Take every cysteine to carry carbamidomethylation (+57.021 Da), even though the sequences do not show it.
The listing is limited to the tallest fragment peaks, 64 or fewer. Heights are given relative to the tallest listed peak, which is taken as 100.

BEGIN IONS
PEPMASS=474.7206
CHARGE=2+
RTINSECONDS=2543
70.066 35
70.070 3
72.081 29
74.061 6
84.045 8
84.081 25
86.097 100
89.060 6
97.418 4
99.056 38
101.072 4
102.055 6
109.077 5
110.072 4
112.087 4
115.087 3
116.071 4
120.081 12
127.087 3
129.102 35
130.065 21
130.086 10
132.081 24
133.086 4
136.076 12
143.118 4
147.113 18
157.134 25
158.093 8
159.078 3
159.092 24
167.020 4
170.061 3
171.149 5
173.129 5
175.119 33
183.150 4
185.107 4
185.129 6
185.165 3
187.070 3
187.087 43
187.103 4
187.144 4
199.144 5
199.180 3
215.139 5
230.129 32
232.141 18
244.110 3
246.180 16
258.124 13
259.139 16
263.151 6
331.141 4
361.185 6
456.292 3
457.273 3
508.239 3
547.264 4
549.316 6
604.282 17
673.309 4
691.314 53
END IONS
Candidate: AWSGWEGR, 99%
PTMs: none | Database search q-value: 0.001 | Observed mass: 947.427 Da | Residues whose order the peaks leave open: A1-W2
Peak assignments: 84.045 -> E-H2O immonium | 102.055 -> E immonium | 112.087 -> R-NH3 immonium | 158.093 -> y1-NH3 | 159.092 -> W immonium | 175.119 -> y1 | 230.129 -> a2 | 232.141 -> y2 | 258.124 -> b2 | 331.141 -> internal WSG | 361.185 -> y3 | 547.264 -> y4 | 604.282 -> y5 | 673.309 -> y6-H2O | 691.314 -> y6

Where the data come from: The sample was digested using trypsin. Measured on Q Exactive (HCD).